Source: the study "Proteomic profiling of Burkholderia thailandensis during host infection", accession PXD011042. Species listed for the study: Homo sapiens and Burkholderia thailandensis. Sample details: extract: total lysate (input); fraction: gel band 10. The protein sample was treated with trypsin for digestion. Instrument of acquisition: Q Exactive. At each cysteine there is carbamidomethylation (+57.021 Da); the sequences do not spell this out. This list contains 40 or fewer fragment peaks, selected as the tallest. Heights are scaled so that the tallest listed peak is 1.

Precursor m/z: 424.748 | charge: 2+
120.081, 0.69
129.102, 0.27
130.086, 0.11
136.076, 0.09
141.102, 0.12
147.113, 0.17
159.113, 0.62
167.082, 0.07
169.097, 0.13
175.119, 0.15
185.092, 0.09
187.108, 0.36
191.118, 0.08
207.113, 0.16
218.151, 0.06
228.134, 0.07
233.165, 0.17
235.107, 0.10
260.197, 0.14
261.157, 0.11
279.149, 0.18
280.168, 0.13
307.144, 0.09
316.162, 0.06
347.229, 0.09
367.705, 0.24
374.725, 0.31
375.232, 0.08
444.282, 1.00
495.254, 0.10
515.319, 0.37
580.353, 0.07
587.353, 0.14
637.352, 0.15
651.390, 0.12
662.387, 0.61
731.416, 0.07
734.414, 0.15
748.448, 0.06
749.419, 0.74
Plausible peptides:
1) VSFAPSLK	0.99
Elemental formula: C40H65N9O11; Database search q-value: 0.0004; Observed mass: 847.481 Da; Order not shown by the fragments: none
Marked peaks: 147.113 [y1]; 260.197 [y2]; 347.229 [y3]; 444.282 [y4]; 515.319 [y5]; 662.387 [y6]; 749.419 [y7]; 187.108 [b2]; 129.102 [y1-H2O]; 130.086 [y1-NH3]; 731.416 [y7-H2O]; 169.097 [b2-H2O]; 316.162 [b3-H2O]; 159.113 [a2]; 167.082 [int PS-H2O]; 185.092 [int PS]; 207.113 [int SF-CO]; 235.107 [int SF]; 120.081 [imm. F]